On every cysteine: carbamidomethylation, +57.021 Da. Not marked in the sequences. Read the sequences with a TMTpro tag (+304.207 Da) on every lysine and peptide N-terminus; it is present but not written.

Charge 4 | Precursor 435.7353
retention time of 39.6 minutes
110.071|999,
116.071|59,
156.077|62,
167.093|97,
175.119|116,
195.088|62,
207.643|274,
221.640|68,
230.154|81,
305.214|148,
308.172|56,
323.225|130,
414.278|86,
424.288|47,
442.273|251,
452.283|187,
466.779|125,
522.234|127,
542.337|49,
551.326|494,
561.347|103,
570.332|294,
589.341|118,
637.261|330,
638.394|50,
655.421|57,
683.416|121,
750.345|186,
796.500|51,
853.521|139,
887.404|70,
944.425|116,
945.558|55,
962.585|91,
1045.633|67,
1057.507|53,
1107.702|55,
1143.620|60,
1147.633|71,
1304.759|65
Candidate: HQLLGHIDMDTR - 99%
Modified residues: only the fixed ones; Formula: C68[13C]7H123N21[15N]2O22S; Calculated mass: 1738.9109 Da; Explained intensity: 61%; Backbone bonds with an ion: 9 of 11; Observed mass: 1738.912 Da; Order not shown by the fragments: M9-T11
Labelled peaks: 110.071: imm. H, 167.093: int. GH-CO, 175.119: y1, 195.088: int. GH, 221.640: b1++, 305.214: whole tag, 308.172: int. LGH, 414.278: a1, 442.273: b1, 522.234: y4, 542.337: a2, 570.332: b2, 637.261: y5, 655.421: a3, 683.416: b3, 750.345: y6, 796.500: b4, 853.521: b5, 887.404: y7, 944.425: y8, 1057.507: y9

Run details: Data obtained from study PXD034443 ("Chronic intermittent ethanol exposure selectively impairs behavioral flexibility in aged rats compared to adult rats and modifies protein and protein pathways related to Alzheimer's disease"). The sample analysed here came from Rattus norvegicus. Young adult (8 weeks) and aged (70 weeks) rats received ethanol or water by gavage every other day ten times, then were tested for spatial memory and behavioral flexibility. Hippocampal proteomes and phosphoproteomes were compared between ethanol- and water-treated rats within each age group using TMTpro multiplexing, with one plex per age group fractionated into many runs. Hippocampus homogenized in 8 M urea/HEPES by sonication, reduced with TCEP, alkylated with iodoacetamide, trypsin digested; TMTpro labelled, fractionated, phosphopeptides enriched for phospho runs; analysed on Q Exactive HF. Recorded for this sample: material: hippocampus; time: aged (70 weeks old at start); tmt mix: ethanol gavage and water gavage rats; fraction: 2. Protease used: trypsin. MS/MS acquired on Q Exactive HF.